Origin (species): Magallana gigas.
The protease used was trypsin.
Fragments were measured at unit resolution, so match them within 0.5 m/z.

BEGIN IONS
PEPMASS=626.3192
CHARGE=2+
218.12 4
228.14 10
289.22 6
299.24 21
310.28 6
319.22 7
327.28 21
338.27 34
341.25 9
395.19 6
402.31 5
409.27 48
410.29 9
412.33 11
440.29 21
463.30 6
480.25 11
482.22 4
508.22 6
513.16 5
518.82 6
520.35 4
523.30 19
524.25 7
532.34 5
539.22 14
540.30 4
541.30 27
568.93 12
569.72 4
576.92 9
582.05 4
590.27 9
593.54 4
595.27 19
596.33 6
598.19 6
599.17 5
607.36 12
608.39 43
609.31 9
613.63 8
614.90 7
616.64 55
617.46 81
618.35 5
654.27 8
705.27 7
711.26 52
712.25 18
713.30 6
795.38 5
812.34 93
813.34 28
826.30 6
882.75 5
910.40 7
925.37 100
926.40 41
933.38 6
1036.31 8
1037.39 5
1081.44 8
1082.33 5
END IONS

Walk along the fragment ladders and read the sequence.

The precursor has m/z 626.3192 and charge 2+, which gives a neutral mass of 1250.624 Da.

y series read C-terminus first; origin at water plus a proton (19.018):
y(n) 319.22: +300.20 = a gap that may be H + Y, or N + W (this step gives no order)
y(n) 482.22: +163.00 = Y
y(n) 539.22: +57.00 = G
y(n) 654.27: +115.05 = D
y(n) 711.26: +56.99 = G
y(n) 812.34: +101.08 = T
y(n) 925.37: +113.03 = L/I
y(n) 1081.44: +156.07 = a gap that may be R, or G + V (this step gives no order)
Difference between MH+ and the last y ion: 170.19 = a gap that may be A + V, or G + L/I (this step gives no order)

Starting from a proton (1.007), the b series reads from the N-terminus:
b(n) 228.14: +227.13 = a gap that may be A + R, or K/Q + V, or L/I + N (this step gives no order)
b(n) 327.28: +99.14 = V
b(n) 440.29: +113.01 = L/I
b(n) 541.30: +101.01 = T
b(n) 598.19: +56.89 = G
b(n) 933.38: +335.19 = a gap, not read here
Remainder from the last b ion to MH+ minus water: 300.24 = a gap that may be H + Y, or N + W (this step gives no order)

From b 228.14, y 1081.44 and the neutral mass: 56.94 = G

That gives [gap 170.19]GVLTGDGY[gap 300.20]; these steps do not settle the rest. L is written for L/I.

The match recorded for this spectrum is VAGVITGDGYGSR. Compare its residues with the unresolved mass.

170.19 Da is VA, whose residues add up to 170.106.
300.20 Da is GSR, whose residues add up to 300.155.
Calculated mass 1250.626 Da; observed 1250.624 Da.

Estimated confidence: 0.99
Peak identities: b3 (228.14); a4 (299.24); y3 (319.22); b4 (327.28); a5 (412.33); b5 (440.29); y9^2 (463.30); y4 (482.22); b6-18 (523.30); b6-18 M+1 (524.25); y5 (539.22); y5 M+1 (540.30); b6 (541.30); y12^2 (576.92); b7 (598.19); precursor-18^2 (617.46); y6 (654.27); y7 (711.26); y7 M+1 (712.25); y8-17 (795.38); y8 (812.34); y8 M+1 (813.34); y9 (925.37); y9 M+1 (926.40); b10 (933.38); y11 (1081.44); y11 M+1 (1082.33)